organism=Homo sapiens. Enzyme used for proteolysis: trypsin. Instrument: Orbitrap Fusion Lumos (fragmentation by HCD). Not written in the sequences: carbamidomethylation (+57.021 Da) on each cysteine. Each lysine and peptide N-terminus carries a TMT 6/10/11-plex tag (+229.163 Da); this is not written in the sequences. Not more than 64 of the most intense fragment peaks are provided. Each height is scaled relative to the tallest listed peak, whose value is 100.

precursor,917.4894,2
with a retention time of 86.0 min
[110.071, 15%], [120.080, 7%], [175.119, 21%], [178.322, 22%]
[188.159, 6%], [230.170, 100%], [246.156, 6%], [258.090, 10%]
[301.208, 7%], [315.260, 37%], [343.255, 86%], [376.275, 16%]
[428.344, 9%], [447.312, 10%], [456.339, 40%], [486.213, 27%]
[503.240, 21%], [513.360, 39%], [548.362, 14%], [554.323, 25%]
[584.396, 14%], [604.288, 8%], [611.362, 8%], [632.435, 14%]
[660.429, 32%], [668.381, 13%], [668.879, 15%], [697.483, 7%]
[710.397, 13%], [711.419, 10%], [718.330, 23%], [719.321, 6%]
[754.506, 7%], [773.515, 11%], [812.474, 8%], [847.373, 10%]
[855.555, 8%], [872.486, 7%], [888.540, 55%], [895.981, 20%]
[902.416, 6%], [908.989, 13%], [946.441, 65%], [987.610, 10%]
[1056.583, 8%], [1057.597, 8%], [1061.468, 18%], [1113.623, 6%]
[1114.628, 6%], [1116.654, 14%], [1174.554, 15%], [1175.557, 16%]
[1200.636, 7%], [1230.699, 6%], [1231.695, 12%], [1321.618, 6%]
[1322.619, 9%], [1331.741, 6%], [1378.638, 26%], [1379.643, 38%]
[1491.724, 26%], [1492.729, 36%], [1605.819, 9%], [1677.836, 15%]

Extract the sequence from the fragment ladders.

The neutral mass is 1832.964 Da for the 2+ precursor at m/z 917.4894.

y series | from C-terminus | start H2O + H+ (19.018):
y1 175.119: +156.101 = R
y2 246.156: +71.037 = A
y4 503.240: +257.084 = tentatively C(+57.02) + P, or E + Q, order unknown
y5 604.288: +101.048 = T
y6 718.330: +114.042 = N
y7 847.373: +129.043 = E
y8 946.441: +99.068 = V
y9 1061.468: +115.027 = D
y10 1174.554: +113.086 = L/I
y11 1321.618: +147.064 = F
y12 1378.638: +57.020 = G
y13 1491.724: +113.086 = L/I
Subtract the last y ion from the whole peptide (MH+): 342.25 = L/I with the terminal +229.16

b-ion ladder, read starting at the N-terminus, from a single proton (1.007):
b1 343.255: +342.248 = L/I with the terminal +229.16
b2 456.339: +113.084 = L/I
b3 513.360: +57.021 = G
b4 660.429: +147.069 = F
b5 773.515: +113.086 = L/I
b6 888.540: +115.025 = D
b7 987.610: +99.070 = V
b8 1116.654: +129.044 = E
b9 1230.699: +114.045 = N
b10 1331.741: +101.042 = T

That gives LLGFLDVENT<gap 257.084>AR; these steps do not settle the rest. L is written for L/I.

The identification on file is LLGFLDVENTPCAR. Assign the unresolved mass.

257.084 = PC[Carbamidomethyl] (calculated 257.083)
Total: 1832.966 Da calculated, 1832.964 Da from the precursor.

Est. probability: 99%
Matched peaks:
175.119,y1
246.156,y2
503.240,y4
604.288,y5
718.330,y6
847.373,y7
946.441,y8
1061.468,y9
1174.554,y10
1321.618,y11
1378.638,y12
1491.724,y13
343.255,b1
456.339,b2
513.360,b3
660.429,b4
773.515,b5
888.540,b6
987.610,b7
1116.654,b8
1230.699,b9
1331.741,b10
486.213,y4-NH3
315.260,a1
428.344,a2
632.435,a4
258.090,internal PC
120.080,imm(F)
230.170,tag ion
1175.557,y10 isotope
1322.619,y11 isotope
1379.643,y12 isotope
1492.729,y13 isotope